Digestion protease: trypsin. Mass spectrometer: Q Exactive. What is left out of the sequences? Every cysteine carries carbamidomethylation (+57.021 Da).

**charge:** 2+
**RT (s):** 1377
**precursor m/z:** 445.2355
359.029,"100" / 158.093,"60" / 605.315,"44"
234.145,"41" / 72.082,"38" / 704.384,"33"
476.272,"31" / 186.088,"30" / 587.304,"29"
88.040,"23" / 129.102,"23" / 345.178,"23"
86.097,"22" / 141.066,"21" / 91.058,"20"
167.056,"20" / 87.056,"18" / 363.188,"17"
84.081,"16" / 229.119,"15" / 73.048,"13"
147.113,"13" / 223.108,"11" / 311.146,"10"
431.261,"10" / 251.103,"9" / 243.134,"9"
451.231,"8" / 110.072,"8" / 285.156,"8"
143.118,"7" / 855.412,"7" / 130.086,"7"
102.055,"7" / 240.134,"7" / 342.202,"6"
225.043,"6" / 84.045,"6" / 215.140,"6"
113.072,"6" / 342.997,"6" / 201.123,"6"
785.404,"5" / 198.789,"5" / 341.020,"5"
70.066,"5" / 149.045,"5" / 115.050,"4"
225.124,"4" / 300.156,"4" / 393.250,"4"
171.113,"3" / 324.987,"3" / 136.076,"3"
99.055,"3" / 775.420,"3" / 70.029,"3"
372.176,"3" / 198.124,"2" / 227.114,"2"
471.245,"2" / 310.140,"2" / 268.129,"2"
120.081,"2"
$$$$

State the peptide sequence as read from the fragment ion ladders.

The neutral mass of the precursor (m/z 445.2355, 2+) is 888.456 Da.

y series, C-terminal residue first, counted from water plus a proton (19.018):
y1 147.113: +128.095 = K
y2 234.145: +87.032 = S
y3 363.188: +129.043 = E
y4 476.272: +113.084 = L/I
y5 605.315: +129.043 = E
y6 704.384: +99.069 = V
y7 775.420: +71.036 = A
Gap from the last y ion to MH+: 114.04 = N

For the b series, read from the N-terminus and start from a proton (1.007):
b2 186.088: +185.081 = a gap, perhaps A + N, or G + Q
b3 285.156: +99.068 = V

NAVELESK is the matched peptide, and its calculated mass is 888.455 Da. Telling L from I takes more than these masses.

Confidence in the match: 0.99
Annotation: Imm-V (72.082), Imm-E-H2O (84.045), Imm-K-NH3 (84.081), Imm-L/I (86.097), a1 (87.056), Imm-E (102.055), y1-H2O (129.102), y1-NH3 (130.086), int(AV-CO) (143.118), y1 (147.113), a2 (158.093), int(AV) (171.113), b2 (186.088), int(VE-CO) (201.123), int(EL-CO) (215.140), int(EL-H2O) (225.124), int(VE) (229.119), y2 (234.145), int(EL) (243.134), b3-NH3 (268.129), b3 (285.156), int(AVE) (300.156), int(VEL) (342.202), y3-H2O (345.178), y3 (363.188), int(ELE) (372.176), int(VELE) (471.245), y4 (476.272), y5-H2O (587.304), y5 (605.315), y6 (704.384), y7 (775.420)